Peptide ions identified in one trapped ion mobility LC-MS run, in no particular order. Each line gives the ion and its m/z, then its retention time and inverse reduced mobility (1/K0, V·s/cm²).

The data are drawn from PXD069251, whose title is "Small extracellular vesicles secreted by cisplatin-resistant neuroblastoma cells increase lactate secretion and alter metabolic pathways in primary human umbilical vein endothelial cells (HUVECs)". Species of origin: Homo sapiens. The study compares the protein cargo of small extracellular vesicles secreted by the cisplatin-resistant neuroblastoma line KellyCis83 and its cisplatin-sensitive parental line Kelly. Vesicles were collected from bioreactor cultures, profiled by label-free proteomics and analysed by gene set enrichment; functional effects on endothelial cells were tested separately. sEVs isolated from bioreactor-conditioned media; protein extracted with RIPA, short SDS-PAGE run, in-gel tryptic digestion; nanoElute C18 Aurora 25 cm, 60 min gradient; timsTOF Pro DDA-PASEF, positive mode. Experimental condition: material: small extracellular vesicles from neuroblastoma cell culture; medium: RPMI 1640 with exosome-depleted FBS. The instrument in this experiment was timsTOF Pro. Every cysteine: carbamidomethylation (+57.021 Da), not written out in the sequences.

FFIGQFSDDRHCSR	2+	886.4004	24.5	1.123
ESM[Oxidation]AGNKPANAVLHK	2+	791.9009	9.4	1.033
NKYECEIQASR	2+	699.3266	11.6	0.956
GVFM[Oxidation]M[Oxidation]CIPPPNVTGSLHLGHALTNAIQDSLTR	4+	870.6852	48.2	0.922
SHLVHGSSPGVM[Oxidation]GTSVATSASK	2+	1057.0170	12.1	1.180
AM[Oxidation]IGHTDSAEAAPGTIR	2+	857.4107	14.8	1.054
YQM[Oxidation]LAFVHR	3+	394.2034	20.8	0.725
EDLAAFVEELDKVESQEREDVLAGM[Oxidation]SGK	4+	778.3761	51.6	0.990
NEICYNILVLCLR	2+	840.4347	49.8	1.071
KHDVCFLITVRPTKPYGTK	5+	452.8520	23.0	0.826
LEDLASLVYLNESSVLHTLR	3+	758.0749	54.9	1.026
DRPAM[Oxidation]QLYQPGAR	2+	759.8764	15.0	0.996
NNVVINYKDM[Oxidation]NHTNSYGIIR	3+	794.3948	23.7	0.973
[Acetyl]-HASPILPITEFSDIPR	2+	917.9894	49.5	1.134
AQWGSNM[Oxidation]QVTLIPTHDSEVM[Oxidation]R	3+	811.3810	29.7	0.969
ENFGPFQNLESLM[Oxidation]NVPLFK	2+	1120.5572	57.2	1.250
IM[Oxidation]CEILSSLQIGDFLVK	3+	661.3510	56.6	0.952
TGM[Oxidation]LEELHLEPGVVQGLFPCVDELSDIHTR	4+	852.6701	51.7	1.058
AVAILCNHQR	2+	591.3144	12.9	0.929
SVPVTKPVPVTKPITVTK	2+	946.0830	20.8	1.136
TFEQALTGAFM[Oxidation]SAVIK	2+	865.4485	48.2	1.101
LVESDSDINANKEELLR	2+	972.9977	24.9	1.177
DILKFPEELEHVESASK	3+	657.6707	38.5	0.921
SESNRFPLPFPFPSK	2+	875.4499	44.3	1.097
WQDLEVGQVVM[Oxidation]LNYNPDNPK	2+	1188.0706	43.1	1.251
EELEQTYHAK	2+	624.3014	15.6	0.936
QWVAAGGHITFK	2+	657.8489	25.6	0.991
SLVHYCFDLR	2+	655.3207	30.7	0.977
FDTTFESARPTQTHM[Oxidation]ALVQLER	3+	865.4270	29.6	0.982
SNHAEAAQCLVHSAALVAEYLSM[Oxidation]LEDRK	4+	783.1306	53.4	1.013
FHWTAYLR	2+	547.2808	29.8	0.876
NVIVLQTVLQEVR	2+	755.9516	48.9	1.070
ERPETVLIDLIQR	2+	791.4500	42.2	1.050
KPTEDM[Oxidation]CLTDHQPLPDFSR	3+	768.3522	25.1	0.896
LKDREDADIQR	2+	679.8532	9.2	0.956
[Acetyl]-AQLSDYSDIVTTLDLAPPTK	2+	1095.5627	51.6	1.369
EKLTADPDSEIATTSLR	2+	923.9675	25.8	1.119
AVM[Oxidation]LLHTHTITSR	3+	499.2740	16.0	0.856
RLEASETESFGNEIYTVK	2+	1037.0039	29.8	1.190
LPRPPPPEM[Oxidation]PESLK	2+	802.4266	20.3	1.042
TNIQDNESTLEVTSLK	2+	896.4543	29.7	1.111
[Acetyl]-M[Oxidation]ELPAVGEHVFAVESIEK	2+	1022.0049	45.1	1.275
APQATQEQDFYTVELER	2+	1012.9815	33.6	1.161
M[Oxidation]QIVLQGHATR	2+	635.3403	12.2	0.943
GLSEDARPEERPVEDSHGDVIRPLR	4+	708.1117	20.2	0.951